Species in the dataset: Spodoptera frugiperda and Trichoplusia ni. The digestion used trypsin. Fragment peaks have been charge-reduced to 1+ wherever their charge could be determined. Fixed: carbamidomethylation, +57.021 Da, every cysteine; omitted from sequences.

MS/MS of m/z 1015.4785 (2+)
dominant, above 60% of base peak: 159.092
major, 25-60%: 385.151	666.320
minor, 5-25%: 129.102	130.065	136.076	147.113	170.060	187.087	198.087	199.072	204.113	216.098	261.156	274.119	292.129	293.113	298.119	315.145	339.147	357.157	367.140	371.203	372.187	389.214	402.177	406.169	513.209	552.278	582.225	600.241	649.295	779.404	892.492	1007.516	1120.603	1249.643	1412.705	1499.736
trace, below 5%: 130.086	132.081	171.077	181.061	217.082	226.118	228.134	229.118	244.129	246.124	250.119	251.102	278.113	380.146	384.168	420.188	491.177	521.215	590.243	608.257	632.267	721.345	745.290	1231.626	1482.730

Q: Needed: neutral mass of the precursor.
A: The value is 2028.942 Da, the product of (m/z − 1.00728) and 2.

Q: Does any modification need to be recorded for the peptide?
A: Modifications to report: none.

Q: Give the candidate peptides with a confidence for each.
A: ESWQSYELDLINYQNK
Match probability: 99%

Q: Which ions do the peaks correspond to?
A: 159.092 imm W, 666.320 y5, 385.151 b3-H2O, 315.145 int(WQ), 552.278 y4, 261.156 y2, 1007.516 y8, 372.187 y3-NH3, 779.404 y6, 1499.736 y12, 892.492 y7, 1249.643 y10, 1120.603 y9, 136.076 imm Y, 402.177 int(SWQ), 389.214 y3, 649.295 y5-NH3, 1412.705 y11, 129.102 y1-H2O, 371.203 y3-H2O, 198.087 int(QS-H2O), 274.119 int(SW), 513.209 b4-H2O, 199.072 b2-H2O, 600.241 b5-H2O, 293.113 int(YE), 147.113 y1, 406.169 int(NYQ), 216.098 int(QS), 292.129 int(YQ), 384.168 int(SWQ-H2O), 380.146 int(SYE), 278.113 int(NY), 251.102 int(SY), 228.134 int(IN), 250.119 int(NY-CO), 246.124 int(SW-CO), 244.129 y2-NH3, 1231.626 y10-H2O, 217.082 b2, 229.118 int(LD), 130.086 y1-NH3

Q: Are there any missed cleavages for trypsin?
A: None.

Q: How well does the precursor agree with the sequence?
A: Calculated m/z 1015.4787 implies an error of -0.2 ppm.

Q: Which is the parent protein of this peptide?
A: Dynein heavy chain, cytoplasmic (LOC118274050, A0A9R0EEP0, Spodoptera frugiperda), residues 1460 to 1475; number of other genes with the same peptide: 2.

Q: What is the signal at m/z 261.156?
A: The ion at m/z 261.156 is y2, corresponding to the last 2 residues (NK), charge 1+.